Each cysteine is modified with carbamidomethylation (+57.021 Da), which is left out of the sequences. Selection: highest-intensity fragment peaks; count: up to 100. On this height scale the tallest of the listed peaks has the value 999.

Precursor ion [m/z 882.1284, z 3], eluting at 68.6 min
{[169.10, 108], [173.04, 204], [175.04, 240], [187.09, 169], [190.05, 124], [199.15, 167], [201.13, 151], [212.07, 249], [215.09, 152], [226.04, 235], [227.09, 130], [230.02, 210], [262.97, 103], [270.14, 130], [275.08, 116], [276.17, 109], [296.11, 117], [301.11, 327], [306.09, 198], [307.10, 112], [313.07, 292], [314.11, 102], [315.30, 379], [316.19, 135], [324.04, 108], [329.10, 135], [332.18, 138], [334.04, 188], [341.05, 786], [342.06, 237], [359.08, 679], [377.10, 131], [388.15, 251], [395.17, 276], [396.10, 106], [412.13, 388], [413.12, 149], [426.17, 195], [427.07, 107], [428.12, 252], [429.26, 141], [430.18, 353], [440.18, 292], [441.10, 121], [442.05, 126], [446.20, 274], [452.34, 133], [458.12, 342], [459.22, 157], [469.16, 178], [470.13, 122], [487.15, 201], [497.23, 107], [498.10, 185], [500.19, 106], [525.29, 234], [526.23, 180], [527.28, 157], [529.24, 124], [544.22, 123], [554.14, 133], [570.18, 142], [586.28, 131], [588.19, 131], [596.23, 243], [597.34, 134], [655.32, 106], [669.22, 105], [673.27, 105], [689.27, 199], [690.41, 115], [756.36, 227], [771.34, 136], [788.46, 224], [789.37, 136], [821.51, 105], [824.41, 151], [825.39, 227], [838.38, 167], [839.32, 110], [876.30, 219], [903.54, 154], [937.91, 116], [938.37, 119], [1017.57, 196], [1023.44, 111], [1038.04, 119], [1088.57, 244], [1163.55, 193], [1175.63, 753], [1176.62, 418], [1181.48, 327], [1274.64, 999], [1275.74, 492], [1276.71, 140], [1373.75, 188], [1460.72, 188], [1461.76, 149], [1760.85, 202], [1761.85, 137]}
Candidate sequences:
#1 ENDVIISIN[Deamidated]GQSVVSANDVSDVIKK | strong
#2 ENDVIISINGQ[Deamidated]SVVSANDVSDVIKK | very weak
These differ only in where the modification sits.
Modified residues: deamidation on N9 | Mass error: +1.2 ppm | Matched intensity: 40% | Cleavages seen: 16 of 24 | Neutral mass: 2643.363 Da
Fragment annotation under the best match:
y12: 1274.64
b3-18: 341.05
y11: 1175.63
b3: 359.08
y12 13C: 1275.74
y11 13C: 1176.62
a4: 430.18
b4: 458.12
y3: 388.15
y10: 1088.57
b2-18: 226.04
y7: 788.46
p-18(3+): 876.30
y17: 1760.85
y6: 689.27
y9: 1017.57
y14: 1460.72
y13: 1373.75
y8: 903.54
y14 13C: 1461.76
y17 13C: 1761.85
y7 13C: 789.37
b7: 771.34
y8(2+): 452.34
y20(2+): 1038.04
y2: 275.08
y18(2+): 937.91
y6 13C: 690.41

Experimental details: Cleavage enzyme: trypsin. Fragmentation by HCD. Fragment m/z values are accurate only to about 0.5.